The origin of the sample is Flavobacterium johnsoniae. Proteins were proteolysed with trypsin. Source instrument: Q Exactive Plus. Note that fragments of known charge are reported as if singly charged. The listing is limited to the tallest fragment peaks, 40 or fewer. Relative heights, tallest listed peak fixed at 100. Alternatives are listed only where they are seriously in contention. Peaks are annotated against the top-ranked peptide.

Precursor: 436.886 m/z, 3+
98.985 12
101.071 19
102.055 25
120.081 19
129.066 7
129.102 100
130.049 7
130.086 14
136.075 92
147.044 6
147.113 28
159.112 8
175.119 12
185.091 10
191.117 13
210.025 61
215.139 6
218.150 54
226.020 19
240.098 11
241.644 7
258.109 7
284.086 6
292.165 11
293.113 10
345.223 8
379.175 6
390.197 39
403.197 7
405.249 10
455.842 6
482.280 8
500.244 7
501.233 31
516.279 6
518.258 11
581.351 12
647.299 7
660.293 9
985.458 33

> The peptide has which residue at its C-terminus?
Lysine [K].

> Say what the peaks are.
147.113: y1; 218.150: y2; 390.197: y4; 518.258: y5; 647.299: y6; 292.165: b2; 405.249: b3; 129.102: y1-H2O; 130.086: y1-NH3; 500.244: y5-H2O; 501.233: y5-NH3; 379.175: y7-H2O 2+; 516.279: b4-H2O; 240.098: internal-EQ-H2O; 258.109: internal-EQ; 101.071: immonium Q; 102.055: immonium E; 136.075: immonium Y

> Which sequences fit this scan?
YKIEQEQGDAK
Estimated probability: 99%
Alternatives: none close